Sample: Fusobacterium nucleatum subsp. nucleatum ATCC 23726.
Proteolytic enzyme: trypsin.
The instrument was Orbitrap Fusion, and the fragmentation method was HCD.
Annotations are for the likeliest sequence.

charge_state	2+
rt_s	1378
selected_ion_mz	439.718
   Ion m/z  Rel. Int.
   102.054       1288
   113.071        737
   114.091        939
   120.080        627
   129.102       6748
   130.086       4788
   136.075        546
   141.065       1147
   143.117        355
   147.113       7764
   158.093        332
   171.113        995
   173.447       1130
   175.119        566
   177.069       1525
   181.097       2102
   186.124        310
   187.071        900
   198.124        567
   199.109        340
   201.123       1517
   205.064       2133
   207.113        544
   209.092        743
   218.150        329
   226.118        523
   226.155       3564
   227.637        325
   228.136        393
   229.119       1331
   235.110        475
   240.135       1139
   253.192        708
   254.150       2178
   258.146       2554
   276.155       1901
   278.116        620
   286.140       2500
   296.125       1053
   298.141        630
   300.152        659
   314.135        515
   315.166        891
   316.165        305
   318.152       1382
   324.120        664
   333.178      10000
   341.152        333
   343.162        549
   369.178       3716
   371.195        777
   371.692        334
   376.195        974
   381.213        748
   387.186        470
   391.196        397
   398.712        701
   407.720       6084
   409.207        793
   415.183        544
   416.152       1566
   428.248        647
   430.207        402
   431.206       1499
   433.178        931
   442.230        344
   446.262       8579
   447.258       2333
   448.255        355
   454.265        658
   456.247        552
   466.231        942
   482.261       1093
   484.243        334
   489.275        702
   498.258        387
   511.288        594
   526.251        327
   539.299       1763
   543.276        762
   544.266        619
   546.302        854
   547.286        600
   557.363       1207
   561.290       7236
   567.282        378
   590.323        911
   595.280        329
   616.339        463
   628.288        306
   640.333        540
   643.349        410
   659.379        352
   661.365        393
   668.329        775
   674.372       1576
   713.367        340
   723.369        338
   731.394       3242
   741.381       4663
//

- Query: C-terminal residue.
  Lysine, K.

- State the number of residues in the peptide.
  A total of 8 residues.

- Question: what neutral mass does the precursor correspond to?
  877.421 Da, found by subtracting 1.00728 from the m/z and multiplying the difference by 2.

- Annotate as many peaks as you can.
  y1 +K = 147.113; y2 +E = 276.155; y3 +G = 333.178; y4 +I = 446.262; y5 +D = 561.290; y6 +L = 674.372; y7 +G = 731.394; b2 +M[Oxidation]G = 205.064; b3 +L = 318.152; b4 +D = 433.178; y1-H2O = 129.102; y1-NH3 = 130.086; y2-H2O = 258.146; y3-H2O = 315.166; y4-H2O = 428.248; y5-H2O = 543.276; y5-NH3 = 544.266; b2-CH4SO = 141.065; b3-CH4SO = 254.150; b4-CH4SO = 369.178; b5-CH4SO = 482.261; b7-CH4SO = 668.329; a2 = 177.069; precursor-CH4SO++ = 407.720; precursor-NH3++ = 431.206; GL-CO internal = 143.117; GL internal = 171.113; GE internal = 187.071; LD-CO internal = 201.123; LD internal = 229.119; GLD internal = 286.140; DIGE internal = 415.183; E immonium = 102.054

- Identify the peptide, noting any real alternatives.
  M[Oxidation]GLDIGEK (very high)

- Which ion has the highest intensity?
  m/z 333.178 is assigned as y3, that is, the last 3 residues (GEK), charge 1+.

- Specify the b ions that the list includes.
  b2, b3 and b4.